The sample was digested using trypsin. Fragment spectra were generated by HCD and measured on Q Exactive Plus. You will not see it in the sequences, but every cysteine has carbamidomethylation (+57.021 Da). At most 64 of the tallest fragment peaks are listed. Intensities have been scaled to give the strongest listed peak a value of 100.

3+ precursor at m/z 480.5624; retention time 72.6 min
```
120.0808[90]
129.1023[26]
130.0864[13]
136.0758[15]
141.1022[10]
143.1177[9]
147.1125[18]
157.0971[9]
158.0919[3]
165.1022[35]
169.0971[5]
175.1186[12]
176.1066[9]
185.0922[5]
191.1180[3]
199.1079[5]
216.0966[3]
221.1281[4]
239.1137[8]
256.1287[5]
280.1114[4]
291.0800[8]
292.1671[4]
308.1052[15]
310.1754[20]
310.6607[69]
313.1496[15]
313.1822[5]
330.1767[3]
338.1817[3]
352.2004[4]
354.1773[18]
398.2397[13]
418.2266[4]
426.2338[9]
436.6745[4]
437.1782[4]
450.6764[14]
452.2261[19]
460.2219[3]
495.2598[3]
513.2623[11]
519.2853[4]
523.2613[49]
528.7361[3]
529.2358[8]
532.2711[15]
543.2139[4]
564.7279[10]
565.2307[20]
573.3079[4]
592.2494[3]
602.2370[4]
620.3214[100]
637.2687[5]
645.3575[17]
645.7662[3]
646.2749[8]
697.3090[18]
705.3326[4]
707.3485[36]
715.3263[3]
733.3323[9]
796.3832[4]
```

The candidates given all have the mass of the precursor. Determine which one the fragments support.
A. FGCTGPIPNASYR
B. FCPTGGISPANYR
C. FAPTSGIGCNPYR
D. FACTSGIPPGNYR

B, sequence FCPTGGISPANYR.

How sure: very high
Identified fragments: 175.12 = y1 | 338.18 = y2 | 452.23 = y3 | 523.26 = y4 | 310.66 = y5^2 | 707.35 = y6 | 354.18 = y6^2 | 308.11 = b2 | 733.33 = b7 | 158.09 = y1-NH3 | 602.24 = b6-H2O | 715.33 = b7-H2O | 280.11 = a2 | 705.33 = a7 | 141.10 = int. PA-CO | 157.10 = int. SP-CO | 169.10 = int. PA | 185.09 = int. SP | 199.11 = int. PT | 216.10 = int. TGG | 256.13 = int. PTG | 313.15 = int. PTGG | 426.23 = int. PTGGI | 513.26 = int. PTGGIS | 120.08 = immonium F | 136.08 = immonium Y
Likely also present: THLTEDVINAAEK, charge 3, m/z 480.92; its peaks: 147.11 = y1 | 239.11 = b2 | 352.20 = b3 | 418.23 = y4 | 532.27 = y5 | 645.36 = y6 | 697.31 = b6 | 796.38 = b7